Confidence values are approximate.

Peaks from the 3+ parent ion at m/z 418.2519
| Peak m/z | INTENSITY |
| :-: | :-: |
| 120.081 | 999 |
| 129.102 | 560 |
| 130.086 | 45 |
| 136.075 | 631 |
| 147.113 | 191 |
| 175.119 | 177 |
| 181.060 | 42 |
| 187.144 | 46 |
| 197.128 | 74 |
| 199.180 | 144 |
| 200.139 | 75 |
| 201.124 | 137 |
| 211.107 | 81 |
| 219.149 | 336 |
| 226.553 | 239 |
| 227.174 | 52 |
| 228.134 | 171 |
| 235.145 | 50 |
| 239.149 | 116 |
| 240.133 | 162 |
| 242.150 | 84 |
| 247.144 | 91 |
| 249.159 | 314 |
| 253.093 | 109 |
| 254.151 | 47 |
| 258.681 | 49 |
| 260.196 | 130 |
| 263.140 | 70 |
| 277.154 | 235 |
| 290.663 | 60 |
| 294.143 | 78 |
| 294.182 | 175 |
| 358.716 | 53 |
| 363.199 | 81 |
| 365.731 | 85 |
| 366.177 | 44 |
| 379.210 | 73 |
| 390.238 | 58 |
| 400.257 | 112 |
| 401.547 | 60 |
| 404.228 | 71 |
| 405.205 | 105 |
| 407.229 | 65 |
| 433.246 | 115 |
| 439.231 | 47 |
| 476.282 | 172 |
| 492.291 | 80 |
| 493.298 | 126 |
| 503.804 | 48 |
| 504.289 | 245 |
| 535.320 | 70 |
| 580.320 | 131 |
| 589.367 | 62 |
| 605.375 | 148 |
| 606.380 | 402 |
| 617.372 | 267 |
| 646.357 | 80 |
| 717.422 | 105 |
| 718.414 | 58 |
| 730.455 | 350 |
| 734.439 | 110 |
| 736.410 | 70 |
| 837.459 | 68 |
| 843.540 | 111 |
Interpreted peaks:
* 120.081 = imm(F)
* 136.075 = imm(Y)
* 730.455 = y6+
* 219.149 = a2+
* 617.372 = y5+
* 504.289 = y4+
* 175.119 = y1+
* 843.540 = y7+
* 247.144 = b2+
* 365.731 = y6++
* 390.238 = YLL internal
* 503.804 = y8++
Top candidate: FVYLLISNKR
Estimated confidence: near certain
Modifications: none
Mass error: -0.1 ppm
Share of listed intensity explained: 36%
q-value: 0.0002
From protein: ATP synthase subunit delta (atpH, H9UB88)
Residues: 77-86
Taxon: Fervidobacterium pennivorans
Measured neutral mass: 1251.734 Da
Order taken from the database: F1-V2, S7-K9

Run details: The biological source of the sample is Fervidobacterium pennivorans DSM 9078. Digestion enzyme: trypsin. Instrument = Orbitrap Exploris 480.